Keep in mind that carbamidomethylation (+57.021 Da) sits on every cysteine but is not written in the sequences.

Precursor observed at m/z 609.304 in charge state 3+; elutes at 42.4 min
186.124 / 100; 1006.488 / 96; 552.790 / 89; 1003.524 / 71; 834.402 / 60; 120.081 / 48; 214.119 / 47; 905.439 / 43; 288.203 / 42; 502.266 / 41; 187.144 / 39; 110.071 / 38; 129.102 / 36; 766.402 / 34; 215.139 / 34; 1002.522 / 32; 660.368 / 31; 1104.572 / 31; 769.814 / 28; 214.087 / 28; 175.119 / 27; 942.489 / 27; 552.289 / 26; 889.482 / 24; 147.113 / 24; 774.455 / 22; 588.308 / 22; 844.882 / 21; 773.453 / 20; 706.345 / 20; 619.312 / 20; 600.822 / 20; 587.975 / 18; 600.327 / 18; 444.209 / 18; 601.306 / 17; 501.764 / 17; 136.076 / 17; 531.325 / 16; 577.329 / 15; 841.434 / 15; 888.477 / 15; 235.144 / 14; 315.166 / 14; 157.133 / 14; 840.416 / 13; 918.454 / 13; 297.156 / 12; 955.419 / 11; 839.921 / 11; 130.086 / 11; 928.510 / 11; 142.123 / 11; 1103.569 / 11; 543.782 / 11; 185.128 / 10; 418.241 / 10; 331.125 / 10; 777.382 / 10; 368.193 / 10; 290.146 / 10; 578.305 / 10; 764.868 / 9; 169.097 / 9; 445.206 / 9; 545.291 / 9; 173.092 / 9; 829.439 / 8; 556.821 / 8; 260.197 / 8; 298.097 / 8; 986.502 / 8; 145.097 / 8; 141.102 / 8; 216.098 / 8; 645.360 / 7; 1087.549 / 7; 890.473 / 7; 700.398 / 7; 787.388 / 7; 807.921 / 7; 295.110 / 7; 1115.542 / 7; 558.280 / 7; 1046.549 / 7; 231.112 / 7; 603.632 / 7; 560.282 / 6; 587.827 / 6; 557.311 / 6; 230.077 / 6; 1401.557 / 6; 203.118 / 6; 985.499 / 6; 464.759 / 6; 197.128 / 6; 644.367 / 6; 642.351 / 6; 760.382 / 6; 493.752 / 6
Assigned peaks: y1 = 147.113 | y2 = 260.197 | y6 = 645.360 | y7 = 760.382 | y9 = 918.454 | y10 = 1046.549 | y11^2 = 587.827 | y12^2 = 644.367 | y14^2 = 766.402 | y15^2 = 839.921 | y15^3 = 560.282 | b2 = 295.110 | y1-18 = 129.102 | y1-17 = 130.086 | y15-64^2 = 807.921 | b2-64 = 231.112 | p-64^3 = 587.975 | p-17^3 = 603.632 | immonium F = 120.081 | p-64^3 M+1 = 588.308 | y15^2 M+1 = 840.416
Plausible peptides:
  FM(ox)DEIKKGTDANEALK	fairly high, 90%
Modifications: oxidation on M2
Formula: C78H128N20O28S
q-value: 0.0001
Residues the ladder does not order: D3-E4, G8-T9, A11-A14
Apparently also in the isolation window: ITNDIELKDR [z=2] - y1 = 175.119 | b2 = 215.139 | y2 = 290.146 | y3 = 418.241 | b4 = 444.209 | y4 = 531.325 | y5 = 660.368 | y6 = 773.453 | y7 = 888.477 | y8 = 1002.522 | y9 = 1103.569

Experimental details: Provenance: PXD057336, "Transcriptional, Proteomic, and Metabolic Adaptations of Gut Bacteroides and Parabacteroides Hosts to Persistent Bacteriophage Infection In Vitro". For digestion, trypsin was used. Fragmentation by HCD; spectra measured on Orbitrap Exploris 480.